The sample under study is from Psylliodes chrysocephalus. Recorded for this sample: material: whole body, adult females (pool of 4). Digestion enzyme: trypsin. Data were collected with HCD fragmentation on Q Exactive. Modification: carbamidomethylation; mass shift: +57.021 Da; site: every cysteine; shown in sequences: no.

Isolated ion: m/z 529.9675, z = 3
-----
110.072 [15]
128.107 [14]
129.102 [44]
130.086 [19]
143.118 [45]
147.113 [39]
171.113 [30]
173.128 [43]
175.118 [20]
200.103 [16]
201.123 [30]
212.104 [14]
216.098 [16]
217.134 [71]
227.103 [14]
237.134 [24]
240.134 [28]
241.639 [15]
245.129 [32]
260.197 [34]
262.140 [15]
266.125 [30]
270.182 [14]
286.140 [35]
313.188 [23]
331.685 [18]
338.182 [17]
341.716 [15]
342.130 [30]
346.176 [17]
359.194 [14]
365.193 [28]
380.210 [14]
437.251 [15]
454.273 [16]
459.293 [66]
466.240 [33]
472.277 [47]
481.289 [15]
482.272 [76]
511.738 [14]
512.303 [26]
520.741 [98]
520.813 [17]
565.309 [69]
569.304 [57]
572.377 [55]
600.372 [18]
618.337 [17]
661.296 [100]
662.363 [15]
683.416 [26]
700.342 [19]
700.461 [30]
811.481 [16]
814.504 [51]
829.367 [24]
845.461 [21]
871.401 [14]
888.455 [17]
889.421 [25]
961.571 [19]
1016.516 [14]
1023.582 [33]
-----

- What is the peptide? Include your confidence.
  #1 VTVHQPPEQIAQIK (confidence 99%)

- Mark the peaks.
  565.309 is b5, 459.293 is y4, 572.377 is y5, 129.102 is y1-H2O, 173.128 is a2, 147.113 is y1, 260.197 is y2, 1023.582 is y9, 466.240 is int(TVHQ), 201.123 is b2, 365.193 is int(VHQ), 683.416 is y6-NH3, 313.188 is int(QIA), 130.086 is y1-NH3, 331.685 is b6^2, 338.182 is int(TVH), 888.455 is b8, 437.251 is b4, 662.363 is b6, 110.072 is immonium H, 1016.516 is b9, 380.210 is b7^2

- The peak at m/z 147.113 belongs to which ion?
  The m/z 147.113 peak is y1, meaning the last residue (K), charge 1+.

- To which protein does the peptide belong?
  Uncharacterized protein (PSYICH_LOCUS7376, A0A9P0GDR3), residues 125 to 138.